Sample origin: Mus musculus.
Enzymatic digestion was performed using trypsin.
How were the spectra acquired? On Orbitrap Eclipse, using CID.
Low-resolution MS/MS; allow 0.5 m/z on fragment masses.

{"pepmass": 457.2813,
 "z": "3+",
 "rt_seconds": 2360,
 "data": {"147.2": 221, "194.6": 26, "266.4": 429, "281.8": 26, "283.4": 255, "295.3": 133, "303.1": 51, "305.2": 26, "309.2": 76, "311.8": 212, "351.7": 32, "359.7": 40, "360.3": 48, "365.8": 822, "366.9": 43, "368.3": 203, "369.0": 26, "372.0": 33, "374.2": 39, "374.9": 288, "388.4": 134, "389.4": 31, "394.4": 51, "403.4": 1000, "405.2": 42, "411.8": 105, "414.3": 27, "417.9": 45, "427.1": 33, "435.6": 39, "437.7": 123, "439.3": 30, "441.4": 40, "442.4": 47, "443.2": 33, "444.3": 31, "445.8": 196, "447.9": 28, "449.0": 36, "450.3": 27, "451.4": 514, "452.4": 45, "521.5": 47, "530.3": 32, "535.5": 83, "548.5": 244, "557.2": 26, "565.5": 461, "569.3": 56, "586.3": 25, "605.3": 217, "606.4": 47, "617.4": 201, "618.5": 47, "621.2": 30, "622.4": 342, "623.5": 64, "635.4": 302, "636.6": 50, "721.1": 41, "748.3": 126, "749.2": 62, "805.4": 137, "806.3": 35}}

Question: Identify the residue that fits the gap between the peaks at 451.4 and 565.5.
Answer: The gap is 114.1, which matches asparagine (N), residue mass 114.0.

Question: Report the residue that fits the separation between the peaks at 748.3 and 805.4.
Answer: The spacing comes out at 57.1. That corresponds to glycine (G), residue mass 57.0.

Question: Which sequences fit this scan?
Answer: (tmtpro)-GSVSLGNK(tmtpro) 99%

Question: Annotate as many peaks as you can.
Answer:
| m/z | ion |
|---|---|
| 283.4 | y2^2 |
| 311.8 | y3^2 |
| 365.8 | b5-H2O^2 |
| 368.3 | y4^2 |
| 374.9 | b5^2 |
| 403.4 | b6^2 |
| 411.8 | y5^2 |
| 451.4 | y1 |
| 452.4 | y1 isotope |
| 530.3 | b3-H2O |
| 565.5 | y2 |
| 605.3 | y3-NH3 |
| 606.4 | y3-NH3 isotope |
| 617.4 | b4-H2O |
| 618.5 | b4-H2O isotope |
| 622.4 | y3 |
| 623.5 | y3 isotope |
| 635.4 | b4 |
| 748.3 | b5 |
| 749.2 | b5 isotope |
| 805.4 | b6 |
| 806.3 | b6 isotope |

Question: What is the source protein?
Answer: Sorbitol dehydrogenase (Sord, Q64442), residues 168 to 175.

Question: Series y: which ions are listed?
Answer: y1, y2, y3, y4 and y5.